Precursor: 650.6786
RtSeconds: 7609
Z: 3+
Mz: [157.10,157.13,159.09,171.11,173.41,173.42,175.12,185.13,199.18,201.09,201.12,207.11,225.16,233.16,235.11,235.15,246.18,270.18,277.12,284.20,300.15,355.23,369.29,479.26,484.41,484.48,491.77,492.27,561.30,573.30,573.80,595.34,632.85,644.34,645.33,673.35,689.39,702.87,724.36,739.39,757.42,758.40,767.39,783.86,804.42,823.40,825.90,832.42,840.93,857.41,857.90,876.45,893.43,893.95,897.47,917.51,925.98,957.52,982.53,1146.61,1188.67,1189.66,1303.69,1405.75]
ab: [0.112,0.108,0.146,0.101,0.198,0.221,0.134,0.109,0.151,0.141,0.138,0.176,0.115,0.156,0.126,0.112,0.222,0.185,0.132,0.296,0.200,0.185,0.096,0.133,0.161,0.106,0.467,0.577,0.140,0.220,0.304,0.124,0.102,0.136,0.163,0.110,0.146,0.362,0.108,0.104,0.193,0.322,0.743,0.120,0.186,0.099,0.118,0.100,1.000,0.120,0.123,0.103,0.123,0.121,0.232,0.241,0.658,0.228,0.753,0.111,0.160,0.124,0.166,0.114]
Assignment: VGLFETDGTLLDKWEVK
Chance of being right: 0.99
Monoisotopic mass: 1949.0146 Da
Precursor error: -0.3 ppm
Protein match: Glucokinase (CLOSTASPAR_00173, C0CT75)
Protein positions: 18-34
Taxon: [Clostridium] asparagiforme
Neutral mass: 1949.014 Da
Peak annotations: y2 246.18, y4 561.30, y5 689.39, y6 804.42, y7 917.51, y10 1188.67, y11 1303.69, y12 2+ 702.87, y13 2+ 767.39, y14 2+ 840.93, y15 2+ 897.47, y16 2+ 925.98, b2 157.10, b3 270.18, b11 1146.61, y13-H2O 2+ 758.40, y14-NH3 2+ 832.42, b16-NH3 2+ 893.95, int GL 171.11, int FE 277.12, imm. W 159.09

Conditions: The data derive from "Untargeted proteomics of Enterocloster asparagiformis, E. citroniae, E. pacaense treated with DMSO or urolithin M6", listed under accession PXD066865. The sample: material: cell lysate; treatment: vehicle (DMSO); time: 4 h. Enzymatic digestion was performed using trypsin. The peptides were measured on Orbitrap Fusion.